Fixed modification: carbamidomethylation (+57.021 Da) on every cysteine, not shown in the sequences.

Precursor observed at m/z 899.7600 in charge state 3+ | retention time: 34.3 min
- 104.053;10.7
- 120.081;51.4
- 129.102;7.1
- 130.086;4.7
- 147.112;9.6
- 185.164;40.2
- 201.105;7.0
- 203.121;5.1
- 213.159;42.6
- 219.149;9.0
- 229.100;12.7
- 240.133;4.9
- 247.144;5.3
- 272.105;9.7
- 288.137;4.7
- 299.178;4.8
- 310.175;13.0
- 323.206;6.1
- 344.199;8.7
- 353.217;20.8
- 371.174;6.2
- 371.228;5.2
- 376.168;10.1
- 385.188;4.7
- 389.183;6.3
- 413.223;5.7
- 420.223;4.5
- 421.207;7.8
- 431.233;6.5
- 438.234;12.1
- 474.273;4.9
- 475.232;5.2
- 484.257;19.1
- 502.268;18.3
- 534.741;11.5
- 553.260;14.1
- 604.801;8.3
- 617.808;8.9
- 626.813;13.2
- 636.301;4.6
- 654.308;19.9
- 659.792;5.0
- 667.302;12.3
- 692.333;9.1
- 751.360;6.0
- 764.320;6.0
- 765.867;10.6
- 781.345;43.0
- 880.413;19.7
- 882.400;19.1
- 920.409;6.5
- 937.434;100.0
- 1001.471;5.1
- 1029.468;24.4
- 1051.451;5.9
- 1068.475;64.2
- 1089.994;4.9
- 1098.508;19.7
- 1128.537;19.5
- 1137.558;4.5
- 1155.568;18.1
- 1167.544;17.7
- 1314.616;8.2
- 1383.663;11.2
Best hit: VIMSAPPKDDTPMFVMGVNNDQYK (very high)
Mods: none
Mass error: -2.5 ppm
Backbone bonds with an ion: 17 of 23
Precursor neutral mass: 2696.258 Da
Peak identities: 104.053 M immonium, 120.081 F immonium, 129.102 y1-18, 130.086 y1-17, 147.112 y1, 185.164 a2, 201.105 int(PM-28), 213.159 b2, 219.149 int(FV-28), 229.100 int(PM), 247.144 int(FV), 288.137 int(VMG), 310.175 y2, 323.206 int(PPK), 344.199 b3, 376.168 int(PMF), 413.223 b4-18, 420.223 y3-18, 421.207 y3-17, 431.233 b4, 438.234 y3, 474.273 a5, 484.257 b5-18, 502.268 b5, 534.741 y9^2+, 553.260 y4, 617.808 b12-18^2+, 626.813 b12^2+, 654.308 int(PPKDDT), 667.302 y5, 692.333 b13^2+, 764.320 y6-17, 765.867 b14^2+, 781.345 y6, 880.413 y7, 920.409 y8-17, 937.434 y8, 1051.451 y9-17, 1068.475 y9, 1089.994 y19-17^2+, 1098.508 y19^2+, 1137.558 b11-18, 1155.568 b11, 1167.544 y10, 1314.616 y11, 1383.663 b13

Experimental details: Organism of origin: Toxoplasma gondii RH. The study sought to identify conoid-associated proteins in Toxoplasma gondii tachyzoites by proximity biotinylation (BioID). Three apical bait proteins (SAS6L, RNG2, MORN3) were fused to the biotin ligase BirA*, and streptavidin-enriched proteins were compared with those from the untagged parental line by label-free spectral counting. Conditions of this sample: strain: RH Δku80 TATi; material: tachyzoites; treatment: biotin; dose: 150 µM; time: 24 h; medium: ED1 medium in human foreskin fibroblasts; extract: streptavidin pulldown. Protease for the digest: trypsin. Measured on Q Exactive.